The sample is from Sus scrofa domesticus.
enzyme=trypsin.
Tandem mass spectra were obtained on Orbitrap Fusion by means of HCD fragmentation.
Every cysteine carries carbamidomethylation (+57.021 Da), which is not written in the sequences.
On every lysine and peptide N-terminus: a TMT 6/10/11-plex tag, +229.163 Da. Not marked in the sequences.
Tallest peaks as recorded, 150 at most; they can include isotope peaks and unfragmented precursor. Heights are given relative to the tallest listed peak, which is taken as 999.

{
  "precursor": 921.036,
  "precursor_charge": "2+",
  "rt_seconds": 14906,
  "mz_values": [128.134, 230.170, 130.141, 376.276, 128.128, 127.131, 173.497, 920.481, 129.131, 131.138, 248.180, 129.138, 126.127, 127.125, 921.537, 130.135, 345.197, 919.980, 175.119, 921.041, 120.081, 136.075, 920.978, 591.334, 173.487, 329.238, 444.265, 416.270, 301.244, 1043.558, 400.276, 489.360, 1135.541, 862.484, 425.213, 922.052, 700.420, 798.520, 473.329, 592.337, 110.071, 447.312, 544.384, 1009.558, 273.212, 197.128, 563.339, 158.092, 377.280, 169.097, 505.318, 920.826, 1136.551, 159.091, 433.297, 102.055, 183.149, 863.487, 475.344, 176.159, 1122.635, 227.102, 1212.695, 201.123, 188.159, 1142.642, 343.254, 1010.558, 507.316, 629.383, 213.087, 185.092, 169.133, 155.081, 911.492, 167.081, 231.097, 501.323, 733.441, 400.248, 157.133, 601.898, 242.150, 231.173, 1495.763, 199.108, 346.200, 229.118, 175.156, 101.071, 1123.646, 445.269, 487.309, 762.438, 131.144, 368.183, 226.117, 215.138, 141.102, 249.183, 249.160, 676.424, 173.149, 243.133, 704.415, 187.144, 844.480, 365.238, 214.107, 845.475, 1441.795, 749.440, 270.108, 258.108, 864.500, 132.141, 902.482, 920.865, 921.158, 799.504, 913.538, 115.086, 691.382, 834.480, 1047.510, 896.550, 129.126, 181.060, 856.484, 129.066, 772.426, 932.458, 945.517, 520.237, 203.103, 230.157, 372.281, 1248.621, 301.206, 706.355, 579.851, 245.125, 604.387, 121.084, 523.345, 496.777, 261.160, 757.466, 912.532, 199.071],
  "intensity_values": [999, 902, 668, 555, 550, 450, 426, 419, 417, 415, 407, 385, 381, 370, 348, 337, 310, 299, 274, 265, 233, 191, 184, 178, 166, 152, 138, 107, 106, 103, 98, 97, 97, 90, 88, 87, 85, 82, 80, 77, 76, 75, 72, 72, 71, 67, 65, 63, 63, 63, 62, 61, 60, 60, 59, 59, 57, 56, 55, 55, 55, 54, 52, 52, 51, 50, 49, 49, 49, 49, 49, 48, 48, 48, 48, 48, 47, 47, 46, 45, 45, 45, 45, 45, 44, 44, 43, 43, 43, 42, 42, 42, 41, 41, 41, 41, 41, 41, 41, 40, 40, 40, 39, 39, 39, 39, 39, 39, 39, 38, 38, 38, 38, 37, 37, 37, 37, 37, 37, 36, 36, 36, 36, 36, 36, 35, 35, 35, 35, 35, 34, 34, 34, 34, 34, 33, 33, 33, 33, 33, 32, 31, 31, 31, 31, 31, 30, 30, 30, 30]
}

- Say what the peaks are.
    175.119 y(1)
  798.520 y(7)
  913.538 y(8)
  1212.695 y(11)
  1441.795 y(13)
  329.238 b(1)
  400.276 b(2)
  501.323 b(3)
  629.383 b(4)
  700.420 b(5)
  1043.558 b(8)
  158.092 y(1)-NH3
  301.244 a(1)
  372.281 a(2)
  473.329 a(3)
  912.532 precursor-NH3 2+
  921.041 precursor 2+
  101.071 imm Q
  102.055 imm E
  230.170 whole tag
  126.127 tag reporter
  127.125 tag reporter
  127.131 tag reporter
  128.128 tag reporter
  128.134 tag reporter
  129.126 tag reporter
  129.131 tag reporter
  129.138 tag reporter
  130.135 tag reporter
  130.141 tag reporter
  131.138 tag reporter
  131.144 tag reporter
  132.141 tag reporter isotope
  231.173 whole tag isotope
  921.537 precursor 2+ isotope

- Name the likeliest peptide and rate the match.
  VATQAVEDVLNIAIR
Probability: 0.99